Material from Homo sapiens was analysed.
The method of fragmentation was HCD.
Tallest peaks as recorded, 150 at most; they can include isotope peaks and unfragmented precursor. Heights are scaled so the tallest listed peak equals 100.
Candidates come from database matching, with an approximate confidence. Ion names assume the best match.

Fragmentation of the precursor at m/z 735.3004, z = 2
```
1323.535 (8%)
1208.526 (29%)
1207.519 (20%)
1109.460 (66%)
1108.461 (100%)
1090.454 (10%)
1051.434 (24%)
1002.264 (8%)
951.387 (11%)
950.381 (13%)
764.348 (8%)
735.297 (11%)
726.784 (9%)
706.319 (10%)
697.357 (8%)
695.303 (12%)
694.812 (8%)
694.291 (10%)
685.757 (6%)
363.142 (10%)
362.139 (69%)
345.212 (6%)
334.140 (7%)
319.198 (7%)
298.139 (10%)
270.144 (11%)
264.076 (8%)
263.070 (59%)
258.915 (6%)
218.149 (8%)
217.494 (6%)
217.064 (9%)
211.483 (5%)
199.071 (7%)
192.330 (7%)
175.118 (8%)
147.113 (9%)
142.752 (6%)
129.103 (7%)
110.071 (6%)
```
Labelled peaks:
  147.11 y(1)+ +K
  218.15 y(2)+ +A
  319.20 y(3)+ +T
  706.32 y(6)+ +EEE
  950.38 y(8)+ +DE
  1051.43 y(9)+ +T
  1108.46 y(10)+ +G
  1207.52 y(11)+ +V
  263.07 b(2)+ +M(ox)D
  362.14 b(3)+ +V
  129.10 y(1)-H2O+
  1090.45 y(10)-H2O+
  199.07 b(2)-CH4SO+
  298.14 b(3)-CH4SO+
  334.14 a(3)+
  726.78 p-NH3++
  735.30 p++
  264.08 b(2)+ 13C
  363.14 b(3)+ 13C
  951.39 y(8)+ 13C
  1109.46 y(10)+ 13C
  1208.53 y(11)+ 13C
Match: M(ox)DVGTDEEEETAK (confidence 0.99)
Cleavages seen: 8 of 12 | Measured neutral mass: 1468.586 Da | Order not fixed by the main ion series: M1-D2, D6-E7